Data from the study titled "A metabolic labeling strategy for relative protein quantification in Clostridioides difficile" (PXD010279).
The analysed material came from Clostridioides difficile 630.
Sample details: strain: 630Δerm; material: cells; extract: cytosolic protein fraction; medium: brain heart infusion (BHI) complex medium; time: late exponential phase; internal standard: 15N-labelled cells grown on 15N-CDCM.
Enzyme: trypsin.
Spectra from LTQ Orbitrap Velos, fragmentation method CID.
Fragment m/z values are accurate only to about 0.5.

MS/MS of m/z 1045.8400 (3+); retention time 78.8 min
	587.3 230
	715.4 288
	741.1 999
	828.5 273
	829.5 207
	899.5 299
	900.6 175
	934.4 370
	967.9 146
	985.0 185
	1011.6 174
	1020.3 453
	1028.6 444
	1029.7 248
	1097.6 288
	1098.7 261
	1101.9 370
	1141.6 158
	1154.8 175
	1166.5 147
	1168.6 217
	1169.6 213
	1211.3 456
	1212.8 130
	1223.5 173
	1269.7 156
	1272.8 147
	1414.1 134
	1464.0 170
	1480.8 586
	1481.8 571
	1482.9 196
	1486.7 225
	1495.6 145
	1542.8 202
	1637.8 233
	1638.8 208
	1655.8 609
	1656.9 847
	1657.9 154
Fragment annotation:
587.3 → y4
715.4 → y5
828.5 → y6
899.5 → y7
1028.6 → y8
1141.6 → y9
1480.8 → y12
741.1 → y12²⁺
985.0 → y17²⁺
1020.3 → y18²⁺
1101.9 → y19²⁺
1166.5 → y20²⁺
1097.6 → b9
1168.6 → b10
1269.7 → b11
1542.8 → b14
1655.8 → b15
1154.8 → b21²⁺
1211.3 → b22²⁺
1414.1 → b25²⁺
1495.6 → b26²⁺
1637.8 → b15-H2O
934.4 → b8 or y16²⁺
900.6 → y7 iso1
1029.7 → y8 iso1
1481.8 → y12 iso1
1638.8 → b15-H2O iso1
Plausible peptides:
#1 NFDSEVLEYATSEGIPELLEALQNYYK | 0.99
Intensity explained: 74%
Cleavages seen: 15 of 26
Taxon: Clostridioides difficile
Neutral mass: 3134.498 Da
Residues the ladder does not order: N1-L7, S12-G14, P16-L18, N24-Y25